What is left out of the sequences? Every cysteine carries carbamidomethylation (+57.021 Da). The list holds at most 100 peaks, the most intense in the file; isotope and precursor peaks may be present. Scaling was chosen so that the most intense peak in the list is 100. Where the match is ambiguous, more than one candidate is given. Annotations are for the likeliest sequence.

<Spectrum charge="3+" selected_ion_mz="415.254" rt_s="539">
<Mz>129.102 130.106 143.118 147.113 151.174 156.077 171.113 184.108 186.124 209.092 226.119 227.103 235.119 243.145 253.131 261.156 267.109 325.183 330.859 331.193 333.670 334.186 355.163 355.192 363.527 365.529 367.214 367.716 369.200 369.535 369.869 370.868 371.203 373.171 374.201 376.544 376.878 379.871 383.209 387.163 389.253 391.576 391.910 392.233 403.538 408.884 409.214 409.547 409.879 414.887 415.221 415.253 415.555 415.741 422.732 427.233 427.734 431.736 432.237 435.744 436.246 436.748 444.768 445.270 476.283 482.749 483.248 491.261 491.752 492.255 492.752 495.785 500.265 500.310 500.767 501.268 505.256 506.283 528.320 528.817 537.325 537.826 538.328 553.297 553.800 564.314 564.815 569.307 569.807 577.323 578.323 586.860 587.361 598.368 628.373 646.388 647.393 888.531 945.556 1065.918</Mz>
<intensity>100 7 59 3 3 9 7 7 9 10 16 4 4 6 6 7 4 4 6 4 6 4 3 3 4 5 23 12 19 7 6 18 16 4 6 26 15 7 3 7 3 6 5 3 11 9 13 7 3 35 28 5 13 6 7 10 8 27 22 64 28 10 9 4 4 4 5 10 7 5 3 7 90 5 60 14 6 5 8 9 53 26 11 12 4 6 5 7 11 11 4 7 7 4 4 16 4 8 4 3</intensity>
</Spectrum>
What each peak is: y1 +K 147.113, y3 +GG 261.156, y4 +K 389.253, y5 +S 476.283, y7 +GL 646.388, y9 +NK 888.531, y9^2 444.768, y11^2 +GK 537.325, y12^2 +V 586.860, y12^3 391.576, b2 +AV 171.113, b6 598.368, y1-18 129.102, y2-18 186.124, y3-18 243.145, y7-18 628.373, y11-18^2 528.320, y11-17^2 528.817, a2 143.118, precursor^3 415.253, y1-18 iso1 130.106, y12^3 iso1 391.910, y9^2 iso1 445.270, y11^2 iso1 537.826, y11^2 iso2 538.328, y12^2 iso1 587.361, y7 iso1 647.393
Best hit: AVGKNKGLSKGGK
Confidence in the match: 99%
Close rivals: -
Elemental formula: C53H98N18O16
Calculated monoisotopic mass: 1242.7408 Da
Explained intensity: 31%
Protein: Small ribosomal subunit protein eS1 (LOC113498677, A0A7E5W2S7)
Organism: Trichoplusia ni
Neutral mass: 1242.740 Da
Peptide ends: one end was not made by the enzyme

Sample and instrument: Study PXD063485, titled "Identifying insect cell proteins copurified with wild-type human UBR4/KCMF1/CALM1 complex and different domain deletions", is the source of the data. Source species: Trichoplusia ni. Conditions of this sample: strain: High Five cells; material: purified recombinant human UBR4/KCMF1/CALM1 complex with copurified insect proteins; extract: HisTrap affinity and size-exclusion purification. The peptides result from digestion with Asp-N. For these measurements the instrument was Orbitrap Exploris 480 and fragmentation was done by HCD.